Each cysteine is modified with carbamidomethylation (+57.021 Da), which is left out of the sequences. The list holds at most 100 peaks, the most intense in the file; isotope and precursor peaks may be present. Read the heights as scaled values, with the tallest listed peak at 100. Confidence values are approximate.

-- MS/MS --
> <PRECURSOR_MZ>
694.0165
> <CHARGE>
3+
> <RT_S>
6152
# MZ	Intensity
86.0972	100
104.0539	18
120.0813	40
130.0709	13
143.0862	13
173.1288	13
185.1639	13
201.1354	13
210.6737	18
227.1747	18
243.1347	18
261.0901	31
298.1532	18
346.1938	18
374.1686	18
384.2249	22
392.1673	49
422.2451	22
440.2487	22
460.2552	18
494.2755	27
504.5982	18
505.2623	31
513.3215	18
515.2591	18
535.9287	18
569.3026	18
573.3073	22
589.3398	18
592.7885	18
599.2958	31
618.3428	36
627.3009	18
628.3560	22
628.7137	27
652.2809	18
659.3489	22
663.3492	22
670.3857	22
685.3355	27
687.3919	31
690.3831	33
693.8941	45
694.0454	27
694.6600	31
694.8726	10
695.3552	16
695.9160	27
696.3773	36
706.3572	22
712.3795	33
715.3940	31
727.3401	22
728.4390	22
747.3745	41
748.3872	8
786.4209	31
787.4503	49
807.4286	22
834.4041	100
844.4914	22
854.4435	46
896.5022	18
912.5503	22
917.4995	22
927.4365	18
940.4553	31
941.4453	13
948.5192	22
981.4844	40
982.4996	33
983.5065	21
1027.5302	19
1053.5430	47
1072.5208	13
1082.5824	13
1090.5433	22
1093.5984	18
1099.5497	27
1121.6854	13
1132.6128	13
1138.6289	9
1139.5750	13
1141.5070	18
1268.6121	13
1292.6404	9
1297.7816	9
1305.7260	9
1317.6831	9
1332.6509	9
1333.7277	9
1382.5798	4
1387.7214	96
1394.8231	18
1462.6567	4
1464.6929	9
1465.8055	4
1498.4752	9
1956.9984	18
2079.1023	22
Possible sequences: {"MEIPAGLTQSAFSELIGCR": "strong, 90%"}
PTMs: only the fixed ones
Elemental formula: C89H146N24O29S2
Precursor mass error: +7.1 ppm
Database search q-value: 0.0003
Explained peaks: 86.10 is imm. L/I, 104.05 is imm. M, 120.08 is imm. F, 261.09 is b2, 374.17 is b3, 392.17 is y3, 440.25 is int. PAGLT, 505.26 is y4, 599.30 is b6, 618.34 is y5, 712.38 is b7, 747.37 is y6, 834.40 is y7, 981.48 is y8, 1099.55 is b11, 1139.58 is y10, 1464.69 is y13-NH3

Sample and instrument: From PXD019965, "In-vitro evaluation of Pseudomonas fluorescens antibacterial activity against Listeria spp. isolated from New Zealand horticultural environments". The biological material was derived from Pseudomonas fluorescens. Experimental condition: material: cells; medium: BHI broth; time: 24 h growth; extract: whole-cell lysate, tryptic digest. Enzymatic digestion was performed using trypsin. The instrument in this experiment was TripleTOF 6600.